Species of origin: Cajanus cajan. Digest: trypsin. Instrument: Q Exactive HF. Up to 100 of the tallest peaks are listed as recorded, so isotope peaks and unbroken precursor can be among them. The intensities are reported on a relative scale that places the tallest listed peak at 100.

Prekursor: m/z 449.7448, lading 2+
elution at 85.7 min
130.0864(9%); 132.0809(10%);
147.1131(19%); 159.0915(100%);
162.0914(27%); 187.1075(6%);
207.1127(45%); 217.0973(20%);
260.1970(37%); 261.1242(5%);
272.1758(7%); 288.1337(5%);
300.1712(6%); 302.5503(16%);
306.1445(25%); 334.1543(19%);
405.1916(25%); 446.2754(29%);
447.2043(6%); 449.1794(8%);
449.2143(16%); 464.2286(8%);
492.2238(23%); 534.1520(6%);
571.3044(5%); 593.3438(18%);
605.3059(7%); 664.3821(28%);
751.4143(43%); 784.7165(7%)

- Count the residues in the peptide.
  It contains 7 residues.

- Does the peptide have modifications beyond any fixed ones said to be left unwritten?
  No.

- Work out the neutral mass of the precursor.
  897.475 Da. Working: subtract the proton mass 1.00728 from the m/z, then multiply by 2.

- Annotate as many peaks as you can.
  m/z 130.09: y1-NH3+
m/z 147.11: y1+
m/z 159.09: immonium W
m/z 207.11: a2+
m/z 217.10: b2-H2O+
m/z 260.20: y2+
m/z 272.18: int WL-CO
m/z 288.13: b3-H2O+
m/z 300.17: int WL
m/z 306.14: b3+
m/z 334.15: int FW
m/z 405.19: int AFW
m/z 446.28: y3+
m/z 492.22: int SAFW
m/z 593.34: y4+
m/z 664.38: y5+
m/z 751.41: y6+

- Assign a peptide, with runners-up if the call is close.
  #1 FSAFWLK | very strong

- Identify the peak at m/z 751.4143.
  The m/z 751.4143 peak is y6+, meaning the last 6 residues (SAFWLK), charge 1+.